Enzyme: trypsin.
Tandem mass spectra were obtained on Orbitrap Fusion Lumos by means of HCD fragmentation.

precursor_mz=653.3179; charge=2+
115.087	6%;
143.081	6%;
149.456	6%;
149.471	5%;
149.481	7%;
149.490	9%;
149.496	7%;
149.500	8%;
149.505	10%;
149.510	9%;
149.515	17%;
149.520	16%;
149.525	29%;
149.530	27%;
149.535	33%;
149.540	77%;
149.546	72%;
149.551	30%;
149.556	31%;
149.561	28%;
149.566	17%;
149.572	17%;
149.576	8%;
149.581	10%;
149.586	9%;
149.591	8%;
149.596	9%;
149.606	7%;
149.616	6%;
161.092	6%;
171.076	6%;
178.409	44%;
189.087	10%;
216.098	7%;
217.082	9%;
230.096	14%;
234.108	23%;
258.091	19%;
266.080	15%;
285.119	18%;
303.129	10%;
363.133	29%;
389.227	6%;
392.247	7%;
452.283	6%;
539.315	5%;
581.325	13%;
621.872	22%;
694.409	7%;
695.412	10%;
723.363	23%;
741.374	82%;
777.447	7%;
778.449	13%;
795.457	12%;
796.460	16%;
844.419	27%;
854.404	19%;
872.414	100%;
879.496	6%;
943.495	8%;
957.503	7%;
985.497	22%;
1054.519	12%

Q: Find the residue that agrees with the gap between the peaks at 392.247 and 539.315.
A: Difference 147.068, in line with phenylalanine (F) (residue mass 147.068).

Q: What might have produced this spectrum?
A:
1) (tmtpro)-SFDSMISTN 99%

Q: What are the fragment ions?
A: 216.098 y2-H2O+; 217.082 y2-NH3+; 234.108 y2+; 303.129 y3-H2O+; 392.247 b1+; 539.315 b2+; 723.363 b4-H2O+; 741.374 b4+; 844.419 a5+; 854.404 b5-H2O+; 872.414 b5+; 957.503 a6+; 985.497 b6+; 1054.519 b7-H2O+

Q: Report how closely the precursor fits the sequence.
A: By calculation the m/z is 653.3194, which means an error of -2.3 ppm.